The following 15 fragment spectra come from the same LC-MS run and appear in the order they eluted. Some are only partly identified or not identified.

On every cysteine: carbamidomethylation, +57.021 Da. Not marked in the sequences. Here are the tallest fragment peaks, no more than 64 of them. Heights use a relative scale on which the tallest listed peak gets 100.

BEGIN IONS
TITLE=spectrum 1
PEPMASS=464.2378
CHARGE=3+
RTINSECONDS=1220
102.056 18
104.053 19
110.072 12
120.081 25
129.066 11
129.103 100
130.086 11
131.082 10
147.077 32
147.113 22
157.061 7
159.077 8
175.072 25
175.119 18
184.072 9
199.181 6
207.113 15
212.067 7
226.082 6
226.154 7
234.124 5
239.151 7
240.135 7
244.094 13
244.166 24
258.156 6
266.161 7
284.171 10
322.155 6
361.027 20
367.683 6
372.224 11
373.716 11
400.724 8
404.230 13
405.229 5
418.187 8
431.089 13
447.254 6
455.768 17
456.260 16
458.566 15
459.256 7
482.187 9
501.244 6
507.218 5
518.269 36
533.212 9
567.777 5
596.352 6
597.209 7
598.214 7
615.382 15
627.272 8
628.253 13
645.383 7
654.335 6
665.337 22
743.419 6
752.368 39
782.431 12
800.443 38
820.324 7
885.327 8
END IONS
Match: QKGDTDMGSKVPK
Certainty: 0.90
Chemical formula: C57H99N17O21S
Calculated mass: 1389.6922 Da
Bond coverage: 5 of 12
Protein match: Manganese stabilising protein (PsbO, D8LG03)
Marked peaks: y1-H2O (129.103) | b2-H2O 2+ (120.081) | y2 (244.166) | y1 (147.113) | M immonium (104.053) | y6 (615.382) | prec-NH3 3+ (458.566) | b6-NH3 (628.253) | y1-NH3 (130.086) | y7 2+ (373.716) | int GSKV (372.224) | b6-H2O (627.272) | y2-H2O (226.154) | b2-H2O (239.151) | b2-NH3 (240.135) | y11 2+ (567.777)

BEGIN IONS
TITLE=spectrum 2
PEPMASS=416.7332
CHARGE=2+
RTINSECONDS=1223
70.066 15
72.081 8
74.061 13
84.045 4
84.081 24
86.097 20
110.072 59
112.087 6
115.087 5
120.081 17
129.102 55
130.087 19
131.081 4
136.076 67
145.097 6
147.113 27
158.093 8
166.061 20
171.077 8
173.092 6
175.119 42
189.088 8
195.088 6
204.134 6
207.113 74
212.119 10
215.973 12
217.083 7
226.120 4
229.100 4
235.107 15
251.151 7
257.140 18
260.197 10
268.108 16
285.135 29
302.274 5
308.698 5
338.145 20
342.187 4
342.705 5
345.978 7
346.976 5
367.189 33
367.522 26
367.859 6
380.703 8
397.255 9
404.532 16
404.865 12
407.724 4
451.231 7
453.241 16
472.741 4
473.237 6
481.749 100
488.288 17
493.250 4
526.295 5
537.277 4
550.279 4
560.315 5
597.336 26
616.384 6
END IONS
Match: TDKPMLK
Certainty: 0.90
Chemical formula: C36H65N9O11S
Calculated mass: 831.4524 Da
Bond coverage: 4 of 6
Protein match: Uncharacterized protein (Esi_0092_0010, D7G8U3)
Marked peaks: y1-H2O (129.102) | y1 (147.113) | K-NH3 immonium (84.081) | L/I immonium (86.097) | y1-NH3 (130.087) | y4 (488.288) | P immonium (70.066) | a1 (74.061) | y2 (260.197) | a2 (189.088) | b2 (217.083) | y5 (616.384) | y5 2+ (308.698) | prec-H2O 2+ (407.724)

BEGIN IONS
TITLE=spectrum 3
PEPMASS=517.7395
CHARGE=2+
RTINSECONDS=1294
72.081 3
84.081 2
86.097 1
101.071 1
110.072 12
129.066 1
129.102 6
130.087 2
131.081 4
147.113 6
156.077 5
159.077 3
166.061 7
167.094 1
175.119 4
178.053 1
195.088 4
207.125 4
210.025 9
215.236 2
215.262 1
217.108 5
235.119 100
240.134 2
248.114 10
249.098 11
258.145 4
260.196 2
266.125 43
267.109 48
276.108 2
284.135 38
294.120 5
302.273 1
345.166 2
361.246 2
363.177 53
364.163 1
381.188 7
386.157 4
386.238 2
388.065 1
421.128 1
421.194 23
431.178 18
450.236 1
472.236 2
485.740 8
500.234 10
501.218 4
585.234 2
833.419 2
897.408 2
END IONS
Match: HGFQDM[Oxidation]GVK
Certainty: 0.90
Chemical formula: C44H67N13O14S
Calculated mass: 1033.4651 Da
Bond coverage: 4 of 8
Protein match: CBS domain-containing protein (Esi_0060_0117, D8LQV3)
Marked peaks: H immonium (110.072) | prec-CH4SO 2+ (485.740) | y1-H2O (129.102) | y1 (147.113) | y4-NH3 2+ (217.108) | b2 (195.088) | V immonium (72.081) | y1-NH3 (130.087) | b5 (585.234) | y8 (897.408) | y4-CH4SO (386.238) | K-NH3 immonium (84.081) | y4 (450.236) | Q immonium (101.071) | a2 (167.094)

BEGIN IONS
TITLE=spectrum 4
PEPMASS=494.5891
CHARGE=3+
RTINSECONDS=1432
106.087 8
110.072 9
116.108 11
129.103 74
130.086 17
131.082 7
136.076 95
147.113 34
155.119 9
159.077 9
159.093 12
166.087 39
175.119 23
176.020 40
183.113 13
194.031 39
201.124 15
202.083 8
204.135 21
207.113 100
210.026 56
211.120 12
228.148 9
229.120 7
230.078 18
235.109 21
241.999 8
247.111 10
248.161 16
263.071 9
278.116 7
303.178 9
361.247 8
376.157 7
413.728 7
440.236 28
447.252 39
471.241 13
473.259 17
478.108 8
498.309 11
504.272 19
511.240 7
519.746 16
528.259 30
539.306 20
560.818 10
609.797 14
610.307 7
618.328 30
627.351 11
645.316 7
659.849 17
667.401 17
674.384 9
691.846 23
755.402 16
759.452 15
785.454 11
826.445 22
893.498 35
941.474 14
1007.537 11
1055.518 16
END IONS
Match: VM[Oxidation]DINPEKVHQR
Certainty: 0.99
Chemical formula: C62H104N20O20S
Calculated mass: 1480.7456 Da
Bond coverage: 10 of 11
Protein match: fructose-bisphosphatase (FBP, D8LLS2)
Marked peaks: y7 2+ (447.252) | y7 (893.498) | y10 2+ (618.328) | y3 (440.236) | y1 (175.119) | y11 2+ (691.846) | y4 (539.306) | y8 2+ (504.272) | y5 (667.401) | y11-CH4SO 2+ (659.849) | prec-CH4SO 3+ (473.259) | b2-CH4SO (183.113) | y8 (1007.537) | b2 (247.111) | y9 2+ (560.818) | H immonium (110.072) | y2 (303.178) | b11-H2O 2+ (645.316) | int M[Oxidation]DI (376.157)

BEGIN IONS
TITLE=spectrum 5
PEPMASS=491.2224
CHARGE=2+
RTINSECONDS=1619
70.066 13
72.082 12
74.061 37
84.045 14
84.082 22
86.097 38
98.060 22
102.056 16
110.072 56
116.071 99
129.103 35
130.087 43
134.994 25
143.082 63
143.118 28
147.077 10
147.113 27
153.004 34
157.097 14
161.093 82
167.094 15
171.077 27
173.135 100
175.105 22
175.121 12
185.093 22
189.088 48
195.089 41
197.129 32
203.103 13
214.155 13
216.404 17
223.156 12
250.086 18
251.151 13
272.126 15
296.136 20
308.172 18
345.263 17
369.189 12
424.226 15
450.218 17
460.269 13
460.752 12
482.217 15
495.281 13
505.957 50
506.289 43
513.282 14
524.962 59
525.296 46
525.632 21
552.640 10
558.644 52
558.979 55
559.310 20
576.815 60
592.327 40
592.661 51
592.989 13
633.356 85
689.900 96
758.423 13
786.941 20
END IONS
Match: QLEDM[Oxidation]MAK
Certainty: 0.35
Competing matches: QLEDMM[Oxidation]AK (0.25)
Too few site-determining ions to place the modification firmly.
Marked peaks for the leading candidate: y1-NH3 (130.087) | L/I immonium (86.097) | y1-H2O (129.103) | y1 (147.113) | K-NH3 immonium (84.082) | E immonium (102.056) | prec-H2O 2+ (482.217) | E-H2O immonium (84.045) | a2 (214.155)

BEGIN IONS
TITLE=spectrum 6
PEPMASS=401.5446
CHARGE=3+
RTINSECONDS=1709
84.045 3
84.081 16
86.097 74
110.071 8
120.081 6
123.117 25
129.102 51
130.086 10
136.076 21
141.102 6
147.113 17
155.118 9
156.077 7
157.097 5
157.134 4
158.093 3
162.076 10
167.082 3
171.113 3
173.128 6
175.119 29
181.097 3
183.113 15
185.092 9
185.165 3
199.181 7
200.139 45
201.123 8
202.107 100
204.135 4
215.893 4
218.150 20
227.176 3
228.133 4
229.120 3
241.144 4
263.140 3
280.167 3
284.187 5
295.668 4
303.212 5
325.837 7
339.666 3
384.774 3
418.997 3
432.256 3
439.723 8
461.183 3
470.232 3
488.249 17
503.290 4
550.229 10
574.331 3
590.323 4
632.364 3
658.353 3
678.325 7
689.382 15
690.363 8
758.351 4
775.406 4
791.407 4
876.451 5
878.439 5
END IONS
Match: NLPSIKGCDAK
Certainty: 0.99
Chemical formula: C50H87N15O17S
Calculated mass: 1201.6125 Da
Bond coverage: 7 of 10
Protein match: ribose-5-phosphate isomerase (RPI, D8LDV8)
Marked peaks: L/I immonium (86.097) | y1-H2O (129.102) | a2 (200.139) | y2 (218.150) | y1 (147.113) | y9 2+ (488.249) | K-NH3 immonium (84.081) | y5 (550.229) | y1-NH3 (130.086) | y8 2+ (439.723) | y2-NH3 (201.123) | y6 (678.325) | y9 3+ (325.837) | y8 (878.439) | b2 (228.133) | y7 (791.407) | y6 2+ (339.666) | int KGCD (461.183)

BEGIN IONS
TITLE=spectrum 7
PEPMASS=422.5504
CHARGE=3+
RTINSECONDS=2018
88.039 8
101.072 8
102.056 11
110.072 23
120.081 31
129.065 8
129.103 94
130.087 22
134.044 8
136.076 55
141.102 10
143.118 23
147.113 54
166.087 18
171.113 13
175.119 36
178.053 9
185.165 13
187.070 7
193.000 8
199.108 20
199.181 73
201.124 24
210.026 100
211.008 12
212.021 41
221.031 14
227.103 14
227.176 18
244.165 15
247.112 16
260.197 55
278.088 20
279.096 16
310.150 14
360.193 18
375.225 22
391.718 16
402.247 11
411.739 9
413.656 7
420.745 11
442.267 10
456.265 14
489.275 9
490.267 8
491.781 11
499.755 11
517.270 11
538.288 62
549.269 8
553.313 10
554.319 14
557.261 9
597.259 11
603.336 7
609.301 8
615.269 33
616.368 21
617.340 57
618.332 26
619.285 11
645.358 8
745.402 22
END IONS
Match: KEGEGGGLYDLK
Certainty: 0.90
Chemical formula: C55H88N14O20
Calculated mass: 1264.6299 Da
Bond coverage: 5 of 11
Protein match: Uncharacterized protein (Esi_0017_0120, D7FML9)
Marked peaks: y1-H2O (129.103) | y4 (538.288) | Y immonium (136.076) | y2 (260.197) | y1 (147.113) | b7 (615.269) | y1-NH3 (130.087) | y3 (375.225) | b7-H2O (597.259) | E immonium (102.056) | D immonium (88.039)

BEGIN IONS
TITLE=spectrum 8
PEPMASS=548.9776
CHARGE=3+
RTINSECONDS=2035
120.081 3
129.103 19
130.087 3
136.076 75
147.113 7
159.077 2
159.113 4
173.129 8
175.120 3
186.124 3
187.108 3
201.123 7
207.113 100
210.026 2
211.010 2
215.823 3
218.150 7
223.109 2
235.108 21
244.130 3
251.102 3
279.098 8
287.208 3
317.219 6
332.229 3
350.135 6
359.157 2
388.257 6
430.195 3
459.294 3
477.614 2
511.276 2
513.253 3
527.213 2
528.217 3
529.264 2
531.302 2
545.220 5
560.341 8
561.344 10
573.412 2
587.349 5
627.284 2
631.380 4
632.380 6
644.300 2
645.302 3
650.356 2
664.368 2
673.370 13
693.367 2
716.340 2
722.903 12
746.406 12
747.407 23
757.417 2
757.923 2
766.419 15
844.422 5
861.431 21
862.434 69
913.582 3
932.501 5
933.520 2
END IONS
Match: LSVGDLKDEDLKGKK
Certainty: 0.90
Chemical formula: C71H125N19O25
Calculated mass: 1643.9094 Da
Bond coverage: 8 of 14
Protein match: Phosphoglycerate kinase (Esi_0151_0005, D8LFP9)
Marked peaks: y1-H2O (129.103) | y14 2+ (766.419) | y12 2+ (673.370) | y13 2+ (722.903) | a2 (173.129) | b2 (201.123) | y1 (147.113) | y8 (932.501) | y10 2+ (587.349) | y3 (332.229) | y1-NH3 (130.087) | y5 2+ (287.208) | y5 (573.412) | y14-H2O 2+ 13C (757.923) | y12-H2O 2+ (664.368) | y14-H2O 2+ (757.417)
Likely also present: AYDNATAAVAK (2+), giving y2 (218.150) | b2 (235.108) | y3 (317.219) | b3 (350.135) | y4 (388.257) | y5 (459.294) | y6 (560.341) | y7 (631.380)

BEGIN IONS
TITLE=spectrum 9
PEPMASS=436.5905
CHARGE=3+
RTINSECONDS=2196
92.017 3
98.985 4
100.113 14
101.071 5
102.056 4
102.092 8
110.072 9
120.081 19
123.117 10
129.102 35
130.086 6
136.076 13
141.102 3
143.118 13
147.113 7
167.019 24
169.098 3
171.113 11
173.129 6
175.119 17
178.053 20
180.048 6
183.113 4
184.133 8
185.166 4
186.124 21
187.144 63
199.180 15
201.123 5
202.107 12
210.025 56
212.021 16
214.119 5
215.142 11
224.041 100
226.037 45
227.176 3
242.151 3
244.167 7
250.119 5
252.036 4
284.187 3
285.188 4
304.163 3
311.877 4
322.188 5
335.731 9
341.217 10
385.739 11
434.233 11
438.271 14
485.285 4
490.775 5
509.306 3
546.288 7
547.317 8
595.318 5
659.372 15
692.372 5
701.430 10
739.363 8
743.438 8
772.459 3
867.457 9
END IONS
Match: TILLKDDAPPPK
Certainty: 0.99
Chemical formula: C60H102N14O18
Calculated mass: 1306.7497 Da
Bond coverage: 9 of 11
Protein match: Protoporphyrinogen oxidase (PPX, D7FU83)
Marked peaks: a2 (187.144) | y1-H2O (129.102) | y4 (438.271) | y8 2+ (434.233) | b2 (215.142) | y3 2+ (171.113) | y3 (341.217) | y8 (867.457) | y7 (739.363) | y10 2+ (547.317) | y1 (147.113) | y2 (244.167) | y1-NH3 (130.086) | y9 2+ (490.775) | y5 (509.306)

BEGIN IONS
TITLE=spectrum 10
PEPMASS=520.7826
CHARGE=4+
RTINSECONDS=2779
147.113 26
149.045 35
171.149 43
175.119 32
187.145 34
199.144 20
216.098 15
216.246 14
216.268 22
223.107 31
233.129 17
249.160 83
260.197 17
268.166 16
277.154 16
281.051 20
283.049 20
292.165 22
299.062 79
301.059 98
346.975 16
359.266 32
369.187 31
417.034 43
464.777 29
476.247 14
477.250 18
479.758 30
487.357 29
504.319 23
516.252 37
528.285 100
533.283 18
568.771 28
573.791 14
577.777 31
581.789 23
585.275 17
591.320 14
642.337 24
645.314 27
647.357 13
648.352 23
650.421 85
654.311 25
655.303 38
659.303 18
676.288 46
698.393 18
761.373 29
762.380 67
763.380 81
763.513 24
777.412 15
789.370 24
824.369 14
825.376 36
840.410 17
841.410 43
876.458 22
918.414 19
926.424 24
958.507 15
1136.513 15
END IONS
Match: TNKRTESYSSYIYKVLK
Certainty: 0.99
Chemical formula: C94H150N24O29
Calculated mass: 2079.1001 Da
Bond coverage: 8 of 16
Protein match: Histone H2B (Esi_0037_0094, D7FWI8)
Marked peaks: y5 (650.421) | y3 (359.266) | b10 2+ (577.777) | y4 (487.357) | b10-H2O 2+ (568.771) | y1 (147.113) | y6 (763.513) | b11 2+ (659.303) | y2 (260.197) | b2 (216.098) | b16-H2O 2+ (958.507)

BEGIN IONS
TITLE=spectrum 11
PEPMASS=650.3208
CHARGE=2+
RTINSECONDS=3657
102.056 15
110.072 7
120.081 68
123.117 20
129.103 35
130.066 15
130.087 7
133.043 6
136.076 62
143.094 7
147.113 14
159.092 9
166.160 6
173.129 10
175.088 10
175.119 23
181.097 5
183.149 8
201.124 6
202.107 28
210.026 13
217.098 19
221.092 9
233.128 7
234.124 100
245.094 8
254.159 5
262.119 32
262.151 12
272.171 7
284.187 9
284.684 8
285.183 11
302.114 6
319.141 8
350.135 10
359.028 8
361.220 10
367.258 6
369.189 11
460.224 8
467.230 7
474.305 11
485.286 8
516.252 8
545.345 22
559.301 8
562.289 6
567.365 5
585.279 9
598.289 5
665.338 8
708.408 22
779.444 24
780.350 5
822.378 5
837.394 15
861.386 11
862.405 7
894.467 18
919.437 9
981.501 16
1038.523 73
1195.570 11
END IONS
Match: NFGSDAYALVSR
Certainty: 0.99
Chemical formula: C57H86N16O19
Calculated mass: 1298.6255 Da
Bond coverage: 10 of 11
Protein match: Heat shock protein 70 (Hsp, D7FLE9)
Marked peaks: a2 (234.124) | y10 (1038.523) | F immonium (120.081) | Y immonium (136.076) | b2 (262.119) | y7 (779.444) | y1 (175.119) | y6 (708.408) | y5 (545.345) | y8 (894.467) | y9 (981.501) | y2 (262.151) | y4 (474.305) | y3 (361.220) | int DAY (350.135) | b3 (319.141) | b2-NH3 (245.094) | b3-NH3 (302.114)

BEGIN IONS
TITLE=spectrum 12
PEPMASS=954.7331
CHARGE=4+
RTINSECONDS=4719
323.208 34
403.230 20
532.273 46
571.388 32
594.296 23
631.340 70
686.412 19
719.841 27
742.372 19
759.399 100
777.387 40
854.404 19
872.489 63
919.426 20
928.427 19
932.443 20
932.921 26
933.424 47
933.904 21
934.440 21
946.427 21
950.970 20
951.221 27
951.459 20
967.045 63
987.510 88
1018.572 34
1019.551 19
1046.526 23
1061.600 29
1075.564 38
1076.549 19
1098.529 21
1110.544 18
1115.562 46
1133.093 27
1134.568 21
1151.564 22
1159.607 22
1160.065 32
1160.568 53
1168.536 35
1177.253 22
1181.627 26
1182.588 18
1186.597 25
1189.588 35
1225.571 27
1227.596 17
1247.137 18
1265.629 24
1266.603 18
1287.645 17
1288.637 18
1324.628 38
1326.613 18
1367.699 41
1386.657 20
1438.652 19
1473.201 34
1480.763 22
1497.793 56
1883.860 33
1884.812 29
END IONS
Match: ISTWGESHGGGVGVNLDGCPPKIPLTAQDIQVELDR
Certainty: 0.90
Chemical formula: C165H263N47O55S
Calculated mass: 3814.8948 Da
Bond coverage: 17 of 35
Protein match: chorismate synthase (Esi_0031_0082, D8LKW5)
Marked peaks: y6 (759.399) | y8 (987.510) | y5 (631.340) | y7 (872.489) | y17 2+ (967.045) | y13 (1497.793) | b23 2+ 13C (1160.568) | b19-H2O 2+ (933.424) | y4 (532.273) | y9 (1115.562) | y19 2+ (1075.564) | b14 (1324.628) | b12 (1168.536) | int PPK (323.208) | b19 (1883.860) | b23 2+ (1160.065) | b13 (1225.571) | y20 2+ (1133.093) | b15 2+ (719.841) | y10 (1186.597) | b23-NH3 2+ (1151.564) | y13-NH3 (1480.763) | y9-NH3 (1098.529) | b19-NH3 2+ (933.904) | y3 (403.230) | b15 (1438.652) | y6-NH3 (742.372) | y11 13C (1288.637) | y11 (1287.645)

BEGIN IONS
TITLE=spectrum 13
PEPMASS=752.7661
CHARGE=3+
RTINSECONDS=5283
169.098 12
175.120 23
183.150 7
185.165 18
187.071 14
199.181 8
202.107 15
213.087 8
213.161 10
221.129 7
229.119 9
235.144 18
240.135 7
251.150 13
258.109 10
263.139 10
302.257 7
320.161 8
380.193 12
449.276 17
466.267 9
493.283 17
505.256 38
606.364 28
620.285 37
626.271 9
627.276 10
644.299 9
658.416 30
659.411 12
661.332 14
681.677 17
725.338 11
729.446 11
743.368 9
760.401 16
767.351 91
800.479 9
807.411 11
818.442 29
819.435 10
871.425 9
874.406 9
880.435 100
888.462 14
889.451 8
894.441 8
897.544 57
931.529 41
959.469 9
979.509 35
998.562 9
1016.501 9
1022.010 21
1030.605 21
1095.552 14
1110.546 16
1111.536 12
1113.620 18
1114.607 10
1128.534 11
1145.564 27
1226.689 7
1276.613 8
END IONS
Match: LHEILPDLVLDTPAAPSLLTK
Certainty: 0.99
Chemical formula: C104H174N24O31
Calculated mass: 2255.2777 Da
Bond coverage: 11 of 20
Protein match: MI domain-containing protein (Esi_0431_0004, D7G128)
Marked peaks: y9 (897.544) | b8 (931.529) | y6 (658.416) | b7 (818.442) | b5 (606.364) | b9 (1030.605) | y11 (1113.620) | b4 (493.283) | y9 2+ (449.276) | b2 (251.150) | b3 (380.193) | y7 (729.446) | b8 2+ (466.267) | int PAA (240.135) | y12 (1226.689)
Likely also present: VYGLNNVQAGEMVIFDCGLR (3+), giving y1 (175.120) | b2 (263.139) | b3 (320.161) | y4 (505.256) | y5 (620.285) | b6 (661.332) | b7 (760.401) | y6 (767.351) | y7 (880.435) | b8 (888.462) | y8 (979.509) | y9 (1110.546) | b11 (1145.564)

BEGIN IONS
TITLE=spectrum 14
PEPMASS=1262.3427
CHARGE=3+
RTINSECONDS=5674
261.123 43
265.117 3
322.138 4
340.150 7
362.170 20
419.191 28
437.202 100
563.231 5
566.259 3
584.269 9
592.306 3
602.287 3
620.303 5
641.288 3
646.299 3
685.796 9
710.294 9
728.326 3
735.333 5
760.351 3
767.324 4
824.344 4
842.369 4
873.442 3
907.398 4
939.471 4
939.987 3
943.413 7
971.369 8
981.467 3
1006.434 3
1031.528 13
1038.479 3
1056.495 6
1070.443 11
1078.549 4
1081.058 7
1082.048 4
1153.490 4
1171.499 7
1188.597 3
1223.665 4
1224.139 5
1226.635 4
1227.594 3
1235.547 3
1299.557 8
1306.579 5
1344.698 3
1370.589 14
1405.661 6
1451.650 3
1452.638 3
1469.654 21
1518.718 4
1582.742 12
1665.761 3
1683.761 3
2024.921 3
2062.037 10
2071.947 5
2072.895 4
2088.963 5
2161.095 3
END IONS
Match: VGDLGLLEDSVQIATIVPSPTVEASSKPIYMQTTPK
Certainty: 0.60
Marked peaks: y19 2+ (1031.528) | y19 (2062.037) | y20 2+ (1081.058) | y17 2+ (939.471) | y23 2+ (1223.665) | b12 (1226.635) | y9 (1078.549) | b10-H2O (981.467) | y20 (2161.095)
Likely also present: LAM[Oxidation]CAFGGM[Oxidation]VTQAVLTNSGFPYTG (2+), giving y3 (340.150) | y4 (437.202) | b5 (563.231) | y5 (584.269) | y6 (641.288) | b6 (710.294) | y8 (842.369) | y9 (943.413) | b9 (971.369) | y10 (1056.495) | b10 (1070.443) | b13 (1370.589) | b14 (1469.654) | b15 (1582.742)

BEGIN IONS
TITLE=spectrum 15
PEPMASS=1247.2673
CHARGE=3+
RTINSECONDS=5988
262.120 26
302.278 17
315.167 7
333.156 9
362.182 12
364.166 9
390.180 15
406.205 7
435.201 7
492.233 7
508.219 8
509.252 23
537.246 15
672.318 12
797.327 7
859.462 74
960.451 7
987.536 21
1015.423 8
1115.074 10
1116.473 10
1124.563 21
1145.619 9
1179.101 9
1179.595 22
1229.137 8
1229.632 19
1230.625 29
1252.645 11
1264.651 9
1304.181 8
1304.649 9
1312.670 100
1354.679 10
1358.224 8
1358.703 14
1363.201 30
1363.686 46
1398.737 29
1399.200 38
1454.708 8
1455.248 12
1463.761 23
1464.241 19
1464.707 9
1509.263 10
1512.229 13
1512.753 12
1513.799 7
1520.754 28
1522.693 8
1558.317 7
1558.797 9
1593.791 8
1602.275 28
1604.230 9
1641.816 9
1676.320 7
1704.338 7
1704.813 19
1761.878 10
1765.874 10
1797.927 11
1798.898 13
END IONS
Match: GGFAGFYDEATPAVELTSEGVEFLQHQPGSVLGSSR
Certainty: 0.90
Chemical formula: C166H247N43O56
Calculated mass: 3738.7802 Da
Bond coverage: 16 of 35
Protein match: Pyrophosphate-dependent phosphofructose kinase (Esi_0216_0030, D7FRM0)
Marked peaks: y25 2+ (1312.670) | y9 (859.462) | y26 2+ (1363.201) | y27 2+ (1398.737) | y29 2+ (1520.754) | y30 2+ (1602.275) | b3 (262.120) | a6 (509.252) | y22 2+ 13C (1179.595) | y10 (987.536) | y11 (1124.563) | b5 (390.180) | b6 (537.246) | y29-NH3 2+ (1512.229) | a5 (362.182) | y12 (1252.645) | y17 (1797.927) | y26-NH3 2+ (1354.679) | b11 (1116.473) | y15 (1641.816) | y22 2+ (1179.101) | b4 (333.156) | y28-NH3 2+ (1454.708) | y25-NH3 2+ (1304.181) | y30-NH3 2+ (1593.791) | b10 (1015.423) | y32 2+ (1704.338) | b8-H2O (797.327) | y4 (406.205)

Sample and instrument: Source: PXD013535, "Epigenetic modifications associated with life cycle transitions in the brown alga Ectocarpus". Species of origin: Ectocarpus siliculosus. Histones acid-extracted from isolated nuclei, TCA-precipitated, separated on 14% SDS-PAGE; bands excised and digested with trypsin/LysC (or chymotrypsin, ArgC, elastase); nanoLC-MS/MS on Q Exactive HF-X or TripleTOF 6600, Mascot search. Recorded for this sample: strain: Ec32; material: histones from isolated nuclei; extract: acid-extracted histones, SDS-PAGE gel band, protease digest. The peptides come from proteins digested with trypsin. The peptide ions were fragmented by HCD; the mass spectrometer was Q Exactive HF-X.